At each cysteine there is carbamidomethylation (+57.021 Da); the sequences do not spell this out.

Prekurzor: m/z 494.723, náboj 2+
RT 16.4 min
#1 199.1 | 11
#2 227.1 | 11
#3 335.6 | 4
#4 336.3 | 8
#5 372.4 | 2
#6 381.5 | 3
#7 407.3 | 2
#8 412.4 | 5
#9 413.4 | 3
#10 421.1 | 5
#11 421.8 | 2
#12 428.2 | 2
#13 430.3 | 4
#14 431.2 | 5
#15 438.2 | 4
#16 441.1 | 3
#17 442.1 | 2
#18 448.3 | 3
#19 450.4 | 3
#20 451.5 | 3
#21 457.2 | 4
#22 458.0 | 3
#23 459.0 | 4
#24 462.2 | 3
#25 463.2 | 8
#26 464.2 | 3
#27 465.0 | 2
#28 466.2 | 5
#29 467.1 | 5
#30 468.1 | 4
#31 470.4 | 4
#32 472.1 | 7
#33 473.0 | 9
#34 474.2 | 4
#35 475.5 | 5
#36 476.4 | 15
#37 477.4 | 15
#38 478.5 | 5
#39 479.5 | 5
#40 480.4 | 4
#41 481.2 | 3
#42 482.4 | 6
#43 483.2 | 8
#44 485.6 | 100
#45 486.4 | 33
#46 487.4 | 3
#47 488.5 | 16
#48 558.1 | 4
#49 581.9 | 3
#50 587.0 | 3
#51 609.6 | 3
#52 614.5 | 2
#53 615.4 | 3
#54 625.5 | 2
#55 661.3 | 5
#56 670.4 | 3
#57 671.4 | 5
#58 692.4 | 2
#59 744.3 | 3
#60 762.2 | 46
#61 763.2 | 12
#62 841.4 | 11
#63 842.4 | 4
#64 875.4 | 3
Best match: LLTCHSEE [99%]
Modifications: only the fixed ones
Theoretical neutral mass: 987.4331 Da
Bond coverage: 5 of 7
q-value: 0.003
Order not fixed by the main ion series: H5-E7
Assignments: 485.6 -> precursor-H2O^2; 762.2 -> y6; 488.5 -> b4; 763.2 -> y6 M+1; 841.4 -> b7; 227.1 -> b2; 199.1 -> a2; 483.2 -> y4-H2O; 661.3 -> y5; 842.4 -> b7 M+1; 875.4 -> y7; 744.3 -> y6-H2O

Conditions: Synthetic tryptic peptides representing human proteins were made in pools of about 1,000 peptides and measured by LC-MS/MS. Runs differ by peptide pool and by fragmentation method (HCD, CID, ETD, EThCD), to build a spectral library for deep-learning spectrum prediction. Experimental condition: run type: standard; material: synthetic tryptic peptide pool. The instrument was Orbitrap Fusion ETD, and the fragmentation method was CID. Fragment masses are of low resolution, good to about 0.5 m/z. Sample: chemically synthesised peptides.